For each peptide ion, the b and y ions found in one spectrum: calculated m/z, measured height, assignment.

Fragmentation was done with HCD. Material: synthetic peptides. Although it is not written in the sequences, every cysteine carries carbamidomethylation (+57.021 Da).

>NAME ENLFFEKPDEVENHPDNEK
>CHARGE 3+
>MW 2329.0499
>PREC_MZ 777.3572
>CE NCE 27
No.;MZ;I;annotation
1;147.113;24;y1
2;244.093;86;b2
3;357.177;55;b3
4;370.172;7;y6++
5;390.198;20;y3
6;427.194;11;y7++
7;504.245;9;b4
8;505.225;7;y4
9;541.249;11;y9++
10;602.278;81;y5
11;605.770;10;y10++
12;711.810;67;y12++
13;739.337;18;y6
14;739.346;18;b12++
15;775.858;43;y13++
16;840.379;41;y14++
17;853.380;21;y7
18;913.913;85;y15++
19;970.937;15;b16++
20;982.422;16;y8
21;987.447;100;y16++
22;1043.990;44;y17++
23;1081.491;16;y9
24;1422.613;32;y12

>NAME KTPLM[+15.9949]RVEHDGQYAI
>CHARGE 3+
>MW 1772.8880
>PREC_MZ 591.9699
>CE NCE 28
No.;MZ;I;annotation
1;132.102;23;y1
2;203.139;22;y2
3;230.150;5;b2
4;366.202;3;y3
5;554.800;3;b9++
6;612.314;7;b10++
7;640.824;6;b11++
8;704.854;100;b12++
9;772.880;47;y13++
10;786.385;71;b13++
11;821.904;62;b14++
12;823.404;11;y14++

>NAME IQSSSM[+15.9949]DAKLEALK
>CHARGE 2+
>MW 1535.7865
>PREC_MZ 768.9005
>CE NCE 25
No.;MZ;I;annotation
1;147.113;55;y1
2;242.150;95;b2
3;260.197;12;y2
4;329.182;10;b3
5;331.234;35;y3
6;460.277;9;y4
7;573.361;8;y5
8;604.813;6;y11++
9;639.306;10;b12++
10;648.329;100;y12++
11;701.456;7;y6
12;712.359;37;y13++
13;772.493;20;y7
14;1121.587;11;y10
15;1206.567;8;b11
16;1295.651;81;y12

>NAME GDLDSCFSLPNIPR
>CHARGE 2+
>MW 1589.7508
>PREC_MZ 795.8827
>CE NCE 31
No.;MZ;I;annotation
1;173.056;2;b2
2;175.119;5;y1
3;272.172;39;y2
4;286.140;5;b3
5;385.256;4;y3
6;401.167;5;b4
7;488.199;4;b5
8;499.299;3;y4
9;596.352;100;y5
10;648.229;2;b6
11;709.436;17;y6
12;796.468;43;y7
13;882.330;1;b8
14;943.536;31;y8
15;995.414;1;b9
16;1103.567;17;y9
17;1190.599;18;y10
18;1305.626;10;y11
19;1319.594;1;b12

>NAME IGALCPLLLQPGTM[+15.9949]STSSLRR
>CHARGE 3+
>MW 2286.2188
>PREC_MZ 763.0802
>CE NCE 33
No.;MZ;I;annotation
1;171.113;27;b2
2;175.119;12;y1
3;242.150;51;b3
4;355.234;11;b4
5;515.265;1;b5
6;604.806;13;y11++
7;668.836;6;y12++
8;725.378;21;y13++
9;781.920;12;y14++
10;806.448;10;y7
11;838.462;11;y15++
12;838.486;11;b8
13;886.988;100;y16++
14;967.003;42;y17++
15;1023.545;7;y18++
16;1087.575;13;y20++
17;1208.605;5;y11

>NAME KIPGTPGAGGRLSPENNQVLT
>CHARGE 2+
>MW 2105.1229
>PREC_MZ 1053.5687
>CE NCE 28
No.;MZ;I;annotation
1;233.150;1;y2
2;242.186;3;b2
3;460.277;1;y4
4;497.308;7;b5
5;722.420;1;b8
6;805.418;10;y16++
7;817.405;13;y7
8;823.934;3;b17++
9;855.942;2;y17++
10;887.963;7;b18++
11;914.458;5;y8
12;932.979;100;y19++
13;937.498;17;b19++
14;989.521;6;y20++
15;994.040;19;b20++
16;1105.648;1;b12
17;1192.680;1;b13
18;1384.718;1;y13
19;1609.829;2;y16

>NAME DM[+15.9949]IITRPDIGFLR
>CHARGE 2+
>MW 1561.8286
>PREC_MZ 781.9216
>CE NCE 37
No.;MZ;I;annotation
1;175.119;68;y1
2;263.070;31;b2
3;288.203;3;y2
4;376.154;11;b3
5;487.283;12;y8++
6;492.293;11;y4
7;594.348;8;y10++
8;605.377;100;y5
9;650.890;12;y11++
10;720.404;5;y6
11;724.408;5;y12++
12;817.457;45;y7
13;958.466;10;b8
14;1128.572;4;b10

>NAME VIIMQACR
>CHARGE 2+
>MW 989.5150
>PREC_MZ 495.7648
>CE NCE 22
No.;MZ;I;annotation
1;175.119;2;y1
2;213.160;50;b2
3;267.626;1;y4++
4;326.244;15;b3
5;333.147;2;y5++
6;335.150;3;y2
7;389.689;28;y6++
8;406.187;9;y3
9;446.231;5;y7++
10;457.284;2;b4
11;534.245;24;y4
12;585.343;1;b5
13;656.380;1;b6
14;665.286;46;y5
15;778.370;100;y6
16;816.411;1;b7
17;891.454;5;y7

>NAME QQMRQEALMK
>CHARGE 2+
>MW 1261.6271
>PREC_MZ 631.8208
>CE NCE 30
No.;MZ;I;annotation
1;147.113;100;y1
2;278.153;91;y2
3;436.706;55;b7++
4;558.768;9;b9++
5;567.792;8;y9++
6;801.367;26;b6
7;872.404;42;b7
8;985.488;84;b8
9;1116.529;54;b9

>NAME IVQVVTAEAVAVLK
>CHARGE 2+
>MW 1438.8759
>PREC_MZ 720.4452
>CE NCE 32
No.;MZ;I;annotation
1;147.113;7;y1
2;213.160;32;b2
3;260.197;12;y2
4;341.218;100;b3
5;359.265;10;y3
6;430.302;20;y4
7;440.287;33;b4
8;451.271;2;y9++
9;529.371;10;y5
10;539.355;5;b5
11;600.408;15;y6
12;640.403;2;b6
13;711.440;3;b7
14;729.451;24;y7
15;800.488;33;y8
16;840.483;4;b8
17;901.535;85;y9
18;911.520;2;b9
19;1000.604;81;y10
20;1010.588;1;b10
21;1081.625;2;b11
22;1099.672;42;y11
23;1227.731;21;y12
24;1326.799;1;y13